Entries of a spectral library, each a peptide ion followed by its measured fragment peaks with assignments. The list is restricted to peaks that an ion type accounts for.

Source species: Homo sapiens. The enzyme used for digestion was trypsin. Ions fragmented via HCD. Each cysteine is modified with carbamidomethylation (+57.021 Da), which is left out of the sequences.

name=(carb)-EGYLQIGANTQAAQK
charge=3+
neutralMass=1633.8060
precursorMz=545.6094
101.071 <2850> (imm(Q)); 102.055 <6306> (imm(E)); 129.066 <1339> (int. GA); 129.102 <6472> (y1-H2O); 130.087 <2402> (y1-NH3)
136.076 <10000> (imm(Y)); 143.118 <1181> (int. IG-CO); 145.061 <4949> (a1); 147.113 <3922> (y1); 171.112 <1139> (int. IG)
173.056 <5501> (b1); 193.097 <1421> (int. GY-CO); 214.155 <1214> (int. LQ-CO); 221.091 <1509> (int. GY); 230.077 <2227> (b2)
242.150 <4198> (int. LQ); 258.144 <1464> (y2-NH3); 334.177 <1177> (int. GYL); 346.209 <1153> (y3); 365.145 <1601> (a3)
393.140 <2133> (b3); 646.353 <1169> (y6); 760.391 <1563> (y7); 888.454 <3247> (y9); 1001.537 <1367> (y10)
Confidence: 99%

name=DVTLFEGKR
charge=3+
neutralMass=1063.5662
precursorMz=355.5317
102.056 <762> (imm(E)); 120.082 <4060> (imm(F)); 175.120 <2812> (y1); 180.622 <379> (y3++); 187.109 <10000> (a2)
187.145 <7671> (int. TL-CO); 197.129 <783> (int. TL-H2O); 215.104 <776> (b2); 215.140 <1700> (int. TL); 318.678 <1729> (y5++)
343.210 <1003> (y3-NH3); 360.236 <2040> (y3); 375.220 <735> (y6++); 425.745 <831> (y7++); 489.279 <2249> (y4)
619.321 <457> (y5-NH3); 636.348 <6655> (y5); 749.433 <392> (y6)
Confidence: 99%

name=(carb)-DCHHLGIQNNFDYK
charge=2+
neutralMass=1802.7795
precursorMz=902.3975
120.081 <989> (imm(F)); 129.102 <2842> (y1-H2O); 130.086 <1538> (y1-NH3); 133.043 <1157> (imm(C(cam))); 136.076 <2756> (imm(Y))
147.113 <3784> (y1); 310.176 <10000> (y2); 425.202 <3235> (y3); 428.134 <3479> (a3); 435.156 <1127> (int. CHH)
456.129 <6152> (b3); 565.195 <3142> (a4); 572.272 <1649> (y4); 593.188 <6382> (b4); 686.320 <975> (y5)
706.273 <3296> (b5); 763.294 <2607> (b6); 800.356 <2218> (y6); 876.377 <1646> (b7); 928.416 <1770> (y7)
1098.521 <4487> (y9); 1211.603 <2793> (y10); 1348.659 <2078> (y11)
Confidence: 99%

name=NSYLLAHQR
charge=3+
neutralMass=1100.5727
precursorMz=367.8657
110.072 <1722> (imm(H)); 136.076 <4263> (imm(Y)); 174.088 <2045> (a2); 175.119 <1533> (y1); 199.181 <2532> (int. LL-CO)
202.083 <687> (b2); 220.622 <3618> (y3++); 223.108 <2429> (int. SY-CO); 227.176 <1234> (int. LL); 233.092 <769> (int. SY-H2O)
249.160 <2018> (int. YL-CO); 251.103 <1149> (int. SY); 256.141 <3044> (y4++); 277.155 <1161> (int. YL); 303.178 <2271> (y2)
312.682 <5752> (y5++); 440.237 <4124> (y3); 450.756 <1017> (y7++); 511.274 <10000> (y4); 624.359 <6768> (y5)
737.443 <1912> (y6)
Confidence: 99%

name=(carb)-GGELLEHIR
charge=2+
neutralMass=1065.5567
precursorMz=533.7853
158.056 <1466> (b2); 175.119 <2844> (y1); 187.071 <2273> (int. GE); 215.139 <864> (int. EL-CO); 243.134 <685> (int. EL)
259.104 <1135> (a3); 267.109 <747> (int. EH); 287.099 <5532> (b3); 288.203 <1820> (y2); 300.156 <712> (int. GEL)
334.198 <1265> (y5++); 380.193 <986> (int. LEH); 390.740 <967> (y6++); 400.183 <1554> (b4); 408.235 <859> (y3-NH3)
425.262 <4810> (y3); 446.255 <659> (y7-H2O++); 536.293 <738> (y4-H2O); 554.305 <8242> (y4); 650.361 <699> (y5-NH3)
667.389 <10000> (y5); 780.473 <5503> (y6); 966.534 <705> (y8)
Confidence: 99%